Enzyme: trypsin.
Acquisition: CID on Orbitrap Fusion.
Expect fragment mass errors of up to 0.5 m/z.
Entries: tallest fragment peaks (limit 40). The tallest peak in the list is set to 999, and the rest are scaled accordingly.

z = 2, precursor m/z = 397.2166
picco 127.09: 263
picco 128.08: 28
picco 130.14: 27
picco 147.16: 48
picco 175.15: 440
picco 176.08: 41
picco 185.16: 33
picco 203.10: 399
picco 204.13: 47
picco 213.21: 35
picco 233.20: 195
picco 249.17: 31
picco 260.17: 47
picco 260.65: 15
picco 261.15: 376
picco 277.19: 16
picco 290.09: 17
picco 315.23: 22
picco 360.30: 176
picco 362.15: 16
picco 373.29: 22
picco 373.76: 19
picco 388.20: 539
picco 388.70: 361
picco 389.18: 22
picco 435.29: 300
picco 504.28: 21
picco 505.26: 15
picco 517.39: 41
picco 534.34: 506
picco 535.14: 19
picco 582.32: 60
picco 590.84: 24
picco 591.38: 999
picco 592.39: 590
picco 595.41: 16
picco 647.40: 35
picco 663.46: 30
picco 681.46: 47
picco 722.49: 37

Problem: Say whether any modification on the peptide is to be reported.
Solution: None to report.

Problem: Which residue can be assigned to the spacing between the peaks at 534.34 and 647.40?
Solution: The residue matching the gap of 113.06 is leucine or isoleucine (L/I), residue mass 113.08.

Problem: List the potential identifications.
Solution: AMSMLLK
Confidence: secure

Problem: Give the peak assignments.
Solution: y1 at 147.16; y2 at 260.17; y3 at 373.29; y4 at 504.28; y5 at 591.38; y6 at 722.49; b2 at 203.10; b5 at 534.34; b6 at 647.40; y1-17 at 130.14; b2-18 at 185.16; a2 at 175.15; precursor-18^2 at 388.20; b5+i at 535.14

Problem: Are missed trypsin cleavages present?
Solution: No.

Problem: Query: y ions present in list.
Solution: y1, y2, y3, y4, y5 and y6.